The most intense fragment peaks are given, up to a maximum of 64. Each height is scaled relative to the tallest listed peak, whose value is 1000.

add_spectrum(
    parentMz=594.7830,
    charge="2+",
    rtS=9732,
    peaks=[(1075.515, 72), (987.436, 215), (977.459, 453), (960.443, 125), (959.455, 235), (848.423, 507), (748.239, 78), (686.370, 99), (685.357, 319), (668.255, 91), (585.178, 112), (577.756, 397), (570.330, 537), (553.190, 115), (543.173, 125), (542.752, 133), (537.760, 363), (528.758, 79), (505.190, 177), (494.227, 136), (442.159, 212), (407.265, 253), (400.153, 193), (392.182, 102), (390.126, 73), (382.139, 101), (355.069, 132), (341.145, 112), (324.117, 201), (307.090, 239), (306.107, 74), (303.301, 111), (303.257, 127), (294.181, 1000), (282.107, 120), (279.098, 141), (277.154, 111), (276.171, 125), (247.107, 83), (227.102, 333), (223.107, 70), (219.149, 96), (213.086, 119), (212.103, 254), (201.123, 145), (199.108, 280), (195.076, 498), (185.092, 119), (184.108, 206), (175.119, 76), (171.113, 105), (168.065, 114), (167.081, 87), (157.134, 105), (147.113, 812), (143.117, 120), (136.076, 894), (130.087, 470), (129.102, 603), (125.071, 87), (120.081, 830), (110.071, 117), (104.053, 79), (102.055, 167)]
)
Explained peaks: 147.113 is y1 +K; 294.181 is y2 +F; 407.265 is y3 +L; 570.330 is y4 +Y; 685.357 is y5 +D; 848.423 is y6 +Y; 977.459 is y7 +E; 537.760 is y8²⁺ +P; 212.103 is b2 +NP; 341.145 is b3 +E; 129.102 is y1-H2O; 130.087 is y1-NH3; 276.171 is y2-H2O; 277.154 is y2-NH3; 959.455 is y7-H2O; 960.443 is y7-NH3; 528.758 is y8-H2O²⁺; 195.076 is b2-NH3; 324.117 is b3-NH3; 184.108 is a2; 199.108 is int PE-CO; 227.102 is int PE; 279.098 is int YD; 392.182 is int DYL; 442.159 is int YDY; 505.190 is int PEYD; 668.255 is int PEYDY; 102.055 is immonium E; 120.081 is immonium F; 136.076 is immonium Y
Possible peptides:
1. NPEYDYLFK (prob. 0.99)
Mods: none
Molecular formula: C57H77N11O17
Calculated monoisotopic mass: 1187.5499 Da
Error: +1.3 ppm
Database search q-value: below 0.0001
Observed mass: 1187.551 Da
Order taken from the database: none

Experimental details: Sample from Homo sapiens. Sample details: material: brain tissue; clinical group: idiopathic Parkinson's disease. Proteolysis was carried out with trypsin. The fragmentation method was HCD, and the measurements were made on Q Exactive HF.